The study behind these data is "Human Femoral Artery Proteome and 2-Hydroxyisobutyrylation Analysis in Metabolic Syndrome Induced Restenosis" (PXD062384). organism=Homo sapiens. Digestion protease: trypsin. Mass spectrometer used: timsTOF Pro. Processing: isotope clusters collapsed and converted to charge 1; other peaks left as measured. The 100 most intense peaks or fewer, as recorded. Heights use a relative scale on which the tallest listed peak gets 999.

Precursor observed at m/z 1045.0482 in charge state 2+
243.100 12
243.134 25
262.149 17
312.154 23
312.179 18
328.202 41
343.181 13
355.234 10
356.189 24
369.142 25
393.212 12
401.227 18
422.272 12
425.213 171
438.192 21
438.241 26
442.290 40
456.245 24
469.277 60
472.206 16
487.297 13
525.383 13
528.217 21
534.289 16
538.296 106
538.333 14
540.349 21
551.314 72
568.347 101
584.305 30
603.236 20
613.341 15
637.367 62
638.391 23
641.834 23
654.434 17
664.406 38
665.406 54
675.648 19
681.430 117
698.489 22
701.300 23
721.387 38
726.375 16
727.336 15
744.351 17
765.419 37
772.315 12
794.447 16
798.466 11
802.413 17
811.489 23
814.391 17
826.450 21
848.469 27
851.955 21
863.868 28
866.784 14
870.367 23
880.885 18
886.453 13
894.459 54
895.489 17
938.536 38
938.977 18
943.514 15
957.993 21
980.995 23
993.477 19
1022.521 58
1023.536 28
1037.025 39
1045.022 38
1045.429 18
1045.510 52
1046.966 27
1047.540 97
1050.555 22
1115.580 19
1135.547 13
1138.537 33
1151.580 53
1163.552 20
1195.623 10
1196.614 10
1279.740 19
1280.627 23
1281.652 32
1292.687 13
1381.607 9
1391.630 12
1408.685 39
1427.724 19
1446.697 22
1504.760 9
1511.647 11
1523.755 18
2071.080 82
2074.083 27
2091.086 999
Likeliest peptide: LLQNVLEQEQEQVLYSR
P(correct): 0.99
Not ruled out: nothing close
Modified residues: none; Chemical formula: C91H149N25O31; Calculated monoisotopic mass: 2088.0851 Da; Precursor error: -1.6 ppm; Intensity explained: 29%; Bonds covered: 12 of 16; From protein: Nesprin-1 (SYNE1, Q8NF91); Protein positions: 6312-6328; Taxon: Homo sapiens
Labelled peaks: 262.149 (y2), 355.234 (b3), 425.213 (y3), 456.245 (int. NVLE), 469.277 (b4), 538.296 (y4), 540.349 (a5), 551.314 (b5-NH3), 568.347 (b5), 637.367 (y5), 664.406 (b6-NH3), 681.430 (b6), 765.419 (y6), 802.413 (y13-NH3^2), 894.459 (y7), 938.536 (b8), 1022.521 (y8), 1050.555 (b9-NH3), 1151.580 (y9), 1195.623 (b10), 1391.630 (y11-NH3), 1408.685 (y11)